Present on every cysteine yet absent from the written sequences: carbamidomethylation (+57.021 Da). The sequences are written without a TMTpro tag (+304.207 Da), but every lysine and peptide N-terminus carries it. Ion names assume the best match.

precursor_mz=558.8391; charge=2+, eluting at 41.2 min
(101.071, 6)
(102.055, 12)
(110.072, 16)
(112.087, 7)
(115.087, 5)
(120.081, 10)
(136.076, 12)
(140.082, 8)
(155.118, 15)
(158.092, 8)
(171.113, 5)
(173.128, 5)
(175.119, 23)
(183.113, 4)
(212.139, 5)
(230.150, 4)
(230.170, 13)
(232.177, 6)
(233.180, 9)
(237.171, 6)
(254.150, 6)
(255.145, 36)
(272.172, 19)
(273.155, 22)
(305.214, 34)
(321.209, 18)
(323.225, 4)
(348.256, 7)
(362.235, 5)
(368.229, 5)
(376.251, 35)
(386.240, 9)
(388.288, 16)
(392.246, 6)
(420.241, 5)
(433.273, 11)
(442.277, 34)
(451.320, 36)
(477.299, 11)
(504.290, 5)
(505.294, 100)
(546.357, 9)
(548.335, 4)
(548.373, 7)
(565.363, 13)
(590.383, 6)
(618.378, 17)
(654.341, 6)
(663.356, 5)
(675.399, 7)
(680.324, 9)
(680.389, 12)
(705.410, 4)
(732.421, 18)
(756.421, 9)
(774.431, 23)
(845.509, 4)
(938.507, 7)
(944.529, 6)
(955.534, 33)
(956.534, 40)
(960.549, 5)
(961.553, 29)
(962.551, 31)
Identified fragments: y1 +R (175.119) | y2 +P (272.172) | y4 +GL (442.277) | b1 +G (362.235) | b2 +A (433.273) | b3 +L (546.357) | b4 +E (675.399) | b5 +G (732.421) | b6 +L (845.509) | y1-17 (158.092) | y2-17 (255.145) | y3-17 (368.229) | imm. E (102.055) | imm. R-17 (112.087) | tag ion (305.214)
Hits:
1. GALEGLPR	0.90
Formula: C43[13C]7H86N12[15N]2O14
Theoretical neutral mass: 1115.6623 Da
Backbone bonds with an ion: 7 of 7

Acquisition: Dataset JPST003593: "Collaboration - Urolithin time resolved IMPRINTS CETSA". Material from Homo sapiens was analysed. Sample conditions: strain: HEK293; material: cells; fraction: 8. Proteins were subjected to digestion with trypsin. MS2 spectra: HCD, acquired on Q Exactive.